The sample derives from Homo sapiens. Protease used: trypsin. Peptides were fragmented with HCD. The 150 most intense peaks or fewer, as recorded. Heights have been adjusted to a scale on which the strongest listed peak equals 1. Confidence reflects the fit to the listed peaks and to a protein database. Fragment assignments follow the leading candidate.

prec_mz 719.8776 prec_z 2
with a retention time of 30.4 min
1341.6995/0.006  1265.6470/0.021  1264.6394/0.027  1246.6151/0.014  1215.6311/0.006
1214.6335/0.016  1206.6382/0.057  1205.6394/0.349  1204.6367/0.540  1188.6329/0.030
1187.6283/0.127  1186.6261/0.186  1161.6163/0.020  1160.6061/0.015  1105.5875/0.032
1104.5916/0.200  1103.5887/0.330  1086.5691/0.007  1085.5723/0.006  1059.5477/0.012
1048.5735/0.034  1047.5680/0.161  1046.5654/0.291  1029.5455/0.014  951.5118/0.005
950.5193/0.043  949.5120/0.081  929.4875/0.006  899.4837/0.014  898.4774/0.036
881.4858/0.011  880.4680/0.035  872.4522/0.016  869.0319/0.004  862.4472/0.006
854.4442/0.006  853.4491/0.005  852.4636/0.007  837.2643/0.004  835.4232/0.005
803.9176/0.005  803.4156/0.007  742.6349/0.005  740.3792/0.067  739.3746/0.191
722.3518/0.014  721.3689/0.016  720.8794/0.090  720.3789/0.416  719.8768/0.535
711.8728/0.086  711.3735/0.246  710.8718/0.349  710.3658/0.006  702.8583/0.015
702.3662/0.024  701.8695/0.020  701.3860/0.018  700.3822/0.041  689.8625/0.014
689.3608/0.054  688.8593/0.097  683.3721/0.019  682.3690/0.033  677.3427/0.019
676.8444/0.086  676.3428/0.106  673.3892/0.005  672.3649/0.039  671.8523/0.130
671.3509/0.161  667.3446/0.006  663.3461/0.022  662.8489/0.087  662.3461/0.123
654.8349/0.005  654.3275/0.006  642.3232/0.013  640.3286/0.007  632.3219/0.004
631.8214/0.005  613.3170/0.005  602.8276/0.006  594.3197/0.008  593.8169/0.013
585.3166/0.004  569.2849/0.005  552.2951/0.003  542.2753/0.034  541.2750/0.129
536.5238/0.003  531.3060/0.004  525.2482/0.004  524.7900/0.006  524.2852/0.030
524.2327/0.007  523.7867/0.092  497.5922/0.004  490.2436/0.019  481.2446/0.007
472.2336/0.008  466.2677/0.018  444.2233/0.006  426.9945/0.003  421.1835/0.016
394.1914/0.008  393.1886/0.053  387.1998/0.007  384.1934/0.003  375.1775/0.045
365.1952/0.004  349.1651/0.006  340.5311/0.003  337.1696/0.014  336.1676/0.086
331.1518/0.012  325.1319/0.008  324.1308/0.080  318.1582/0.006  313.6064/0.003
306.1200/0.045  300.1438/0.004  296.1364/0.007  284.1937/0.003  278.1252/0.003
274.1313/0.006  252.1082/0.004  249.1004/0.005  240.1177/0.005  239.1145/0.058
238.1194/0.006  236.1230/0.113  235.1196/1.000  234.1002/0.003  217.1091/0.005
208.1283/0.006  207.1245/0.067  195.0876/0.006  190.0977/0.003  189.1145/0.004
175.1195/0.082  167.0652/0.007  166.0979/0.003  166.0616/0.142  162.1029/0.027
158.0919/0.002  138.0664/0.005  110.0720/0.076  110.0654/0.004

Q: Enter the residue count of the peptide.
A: A total of 14 residues.

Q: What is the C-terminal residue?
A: That is arginine (R).

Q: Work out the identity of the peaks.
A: 175.12 (y1 +R), 387.20 (y3 +PD), 444.22 (y4 +G), 541.28 (y5 +P), 642.32 (y6 +T), 739.37 (y7 +P), 852.46 (y8 +L), 949.51 (y9 +P), 1046.57 (y10 +P), 523.79 (y10^2), 1103.59 (y11 +G), 552.30 (y11^2), 1204.64 (y12 +T), 602.83 (y12^2), 1341.70 (y13 +H), 671.35 (y13^2), 235.12 (b2 +PH), 336.17 (b3 +T), 393.19 (b4 +G), 490.24 (b5 +P), 700.38 (b7 +PL), 898.48 (b9 +PT), 1264.64 (b13), 158.09 (y1-NH3), 722.35 (y7-NH3), 1029.55 (y10-NH3), 1085.57 (y11-H2O), 1086.57 (y11-NH3), 1186.63 (y12-H2O), 593.82 (y12-H2O^2), 662.35 (y13-H2O^2), 217.11 (b2-H2O), 318.16 (b3-H2O), 375.18 (b4-H2O), 472.23 (b5-H2O), 569.28 (b6-H2O), 682.37 (b7-H2O), 880.47 (b9-H2O), 1246.62 (b13-H2O), 207.12 (a2), 365.20 (a4), 710.87 (p-H2O^2), 719.88 (p^2), 239.11 (int HT), 278.13 (int HTG-H2O), 296.14 (int HTG), 110.07 (H immonium), 208.13 (a2 isotope), 236.12 (b2 isotope), 240.12 (int HT isotope), 337.17 (b3 isotope), 394.19 (b4 isotope), 524.29 (y10^2 isotope), 524.79 (y10^2 2nd isotope), 542.28 (y5 isotope), 594.32 (y12-H2O^2 isotope), 662.85 (y13-H2O^2 isotope), 663.35 (y13-H2O^2 2nd isotope), 671.85 (y13^2 isotope), 683.37 (b7-H2O isotope), 701.39 (b7 isotope), 711.37 (p-H2O^2 isotope), 711.87 (p-H2O^2 2nd isotope), 720.38 (p^2 isotope), 720.88 (p^2 2nd isotope), 740.38 (y7 isotope), 899.48 (b9 isotope), 950.52 (y9 isotope), 1047.57 (y10 isotope), 1048.57 (y10 2nd isotope), 1104.59 (y11 isotope), 1105.59 (y11 2nd isotope), 1187.63 (y12-H2O isotope), 1188.63 (y12-H2O 2nd isotope), 1205.64 (y12 isotope), 1206.64 (y12 2nd isotope), 1265.65 (b13 isotope)

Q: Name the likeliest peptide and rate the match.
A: PHTGPPLPTPGPDR
Chance of being right: 99%

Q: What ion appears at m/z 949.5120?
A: The ion observed at m/z 949.5120 is y9. It represents the last 9 residues (PLPTPGPDR), charge 1+.